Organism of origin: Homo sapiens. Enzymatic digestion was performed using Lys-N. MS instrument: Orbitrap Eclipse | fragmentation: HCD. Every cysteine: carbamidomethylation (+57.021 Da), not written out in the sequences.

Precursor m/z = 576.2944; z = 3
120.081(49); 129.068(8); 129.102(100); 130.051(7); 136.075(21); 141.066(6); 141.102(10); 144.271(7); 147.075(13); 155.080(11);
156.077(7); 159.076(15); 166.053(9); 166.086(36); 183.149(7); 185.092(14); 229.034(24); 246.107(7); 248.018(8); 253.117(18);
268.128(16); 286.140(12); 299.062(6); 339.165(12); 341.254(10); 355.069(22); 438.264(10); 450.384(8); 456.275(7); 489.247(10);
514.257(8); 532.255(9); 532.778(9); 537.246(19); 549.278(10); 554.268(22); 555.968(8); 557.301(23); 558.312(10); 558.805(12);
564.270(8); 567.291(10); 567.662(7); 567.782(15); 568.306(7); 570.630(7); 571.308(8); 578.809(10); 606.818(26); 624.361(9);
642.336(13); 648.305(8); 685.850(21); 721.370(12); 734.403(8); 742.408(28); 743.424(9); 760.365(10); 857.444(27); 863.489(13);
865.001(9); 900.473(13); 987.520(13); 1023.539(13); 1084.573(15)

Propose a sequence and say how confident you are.
(ac)-AATASAGAGGIDGKPRTSP 0.99

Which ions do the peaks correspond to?
185.092 is b2, 268.128 is b3-H2O, 286.140 is b3, 339.165 is b4-H2O, 557.301 is y5, 606.818 is y13^2+, 642.336 is y14^2+, 685.850 is y15^2+, 721.370 is y16^2+, 742.408 is y7, 857.444 is y8, 1084.573 is y11

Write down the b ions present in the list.
b2 and b3.

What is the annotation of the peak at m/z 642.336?
The peak at m/z 642.336 belongs to y14^2+, i.e. the last 14 residues (AGAGGIDGKPRTSP), charge 2+.

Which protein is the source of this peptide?
Mitochondrial 2-oxoglutarate/malate carrier protein (SLC25A11, Q02978), residues 2 to 20.